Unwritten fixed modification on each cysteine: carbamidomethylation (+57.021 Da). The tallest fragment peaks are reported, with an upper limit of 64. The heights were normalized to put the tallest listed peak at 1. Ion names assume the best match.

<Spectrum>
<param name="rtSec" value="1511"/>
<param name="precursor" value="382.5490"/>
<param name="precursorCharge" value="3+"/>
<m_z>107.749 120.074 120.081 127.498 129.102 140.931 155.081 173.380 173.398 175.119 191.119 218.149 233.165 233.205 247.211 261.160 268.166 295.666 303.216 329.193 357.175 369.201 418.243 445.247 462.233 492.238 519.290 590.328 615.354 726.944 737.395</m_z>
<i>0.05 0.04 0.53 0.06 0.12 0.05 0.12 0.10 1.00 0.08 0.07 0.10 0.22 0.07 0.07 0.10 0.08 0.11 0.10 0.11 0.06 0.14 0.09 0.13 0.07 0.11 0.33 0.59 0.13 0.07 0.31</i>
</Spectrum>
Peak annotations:
ion	m/z
Imm-F	120.081
y1-H2O	129.102
a2	155.081
internal-LF-CO	233.165
internal-LF	261.160
a3	268.166
y5(2+)	295.666
y2	303.216
y6(2+)	369.201
y3	418.243
y4	519.290
y5	590.328
y6	737.395
Proposed peptide: (pyro)-QAILFATDRK
P(correct): 99%
Mods: cyclisation to pyroglutamate on the N-terminus | Calculated monoisotopic mass: 1144.6241 Da | Precursor mass error: +1.0 ppm | Share of listed intensity explained: 54% | Backbone bonds with an ion: 5 of 9 | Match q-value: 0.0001 | Protein's organism: Ferrimicrobium acidiphilum | Precursor neutral mass: 1144.625 Da

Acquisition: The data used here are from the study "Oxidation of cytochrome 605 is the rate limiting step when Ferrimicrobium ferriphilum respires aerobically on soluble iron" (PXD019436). Taxon: Ferrimicrobium acidiphilum DSM 19497. Recorded for this sample: run type: fraction series; strain: DSM 19497; material: cells; fraction: basic reverse phase fraction 08. The digesting enzyme was trypsin. Acquired on Orbitrap Fusion with HCD.